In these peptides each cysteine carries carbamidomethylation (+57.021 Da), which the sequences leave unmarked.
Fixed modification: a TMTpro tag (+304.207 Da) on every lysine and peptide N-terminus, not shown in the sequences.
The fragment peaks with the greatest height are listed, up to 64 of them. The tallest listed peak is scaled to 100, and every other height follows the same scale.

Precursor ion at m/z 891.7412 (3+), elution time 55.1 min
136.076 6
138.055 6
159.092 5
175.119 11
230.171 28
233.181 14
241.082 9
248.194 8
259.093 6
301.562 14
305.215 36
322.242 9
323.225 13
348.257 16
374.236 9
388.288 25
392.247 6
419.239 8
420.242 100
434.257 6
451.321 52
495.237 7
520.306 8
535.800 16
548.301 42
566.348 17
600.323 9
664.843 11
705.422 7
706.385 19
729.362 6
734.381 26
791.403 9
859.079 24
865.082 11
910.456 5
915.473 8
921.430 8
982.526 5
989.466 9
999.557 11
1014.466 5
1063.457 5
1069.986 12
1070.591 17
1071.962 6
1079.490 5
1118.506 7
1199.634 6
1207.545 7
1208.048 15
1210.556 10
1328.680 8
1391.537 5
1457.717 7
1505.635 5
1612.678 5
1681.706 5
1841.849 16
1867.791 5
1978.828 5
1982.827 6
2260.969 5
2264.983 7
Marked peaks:
- y1 +K, 451.321
- y2 +D, 566.348
- y6, 999.557
- y7 +A, 1070.591
- y7++, 535.800
- y8 +E, 1199.634
- y8++, 600.323
- y9 +E, 1328.680
- y9++, 664.843
- y10 +E, 1457.717
- y10++, 729.362
- y15++, 1063.457
- b1 +D, 420.242
- b2 +Q, 548.301
- b3 +W, 734.381
- b4 +G, 791.403
- y3-NH3, 705.422
- y4-H2O++, 434.257
- y6-NH3, 982.526
- y14-H3PO4, 1841.849
- y14-H3PO4++, 921.430
- y15-H3PO4++, 1014.466
- b6-H3PO4, 989.466
- b7-H3PO4, 1118.506
- b10-H3PO4, 1505.635
- a1, 392.247
- a2, 520.306
- a3, 706.385
- p-H3PO4+++, 859.079
- int(EE-H2O), 241.082
- int(EE), 259.093
- immonium Y, 136.076
- immonium W, 159.092
- tag ion, 305.215
Best match: DQWGS(+79.97)EEEEEAGGYRDK
Estimated confidence: 0.99
Molecular formula: C98[13C]14H168N25[15N]4O44P
Theoretical neutral mass: 2672.1889 Da
Mass error: +4.8 ppm
Explained intensity: 65%
Backbone bonds with an ion: 11 of 16
Protein: Cdc42 effector protein 4 (Cdc42ep4, Q9JM96)

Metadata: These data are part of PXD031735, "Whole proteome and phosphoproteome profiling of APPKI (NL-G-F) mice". Taxonomy: Mus musculus. Brains lysed, digested, labeled with 16 TMT tags and pooled; basic pH RP fractionation, 95% phosphopeptide enrichment and 5% whole proteome; nano-LC 2.5 h (proteome) or 4 h (phospho) gradient on Q Exactive HF. Sample details: material: brain. Proteins were proteolysed with trypsin. Fragment spectra were generated by HCD and measured on Q Exactive HF.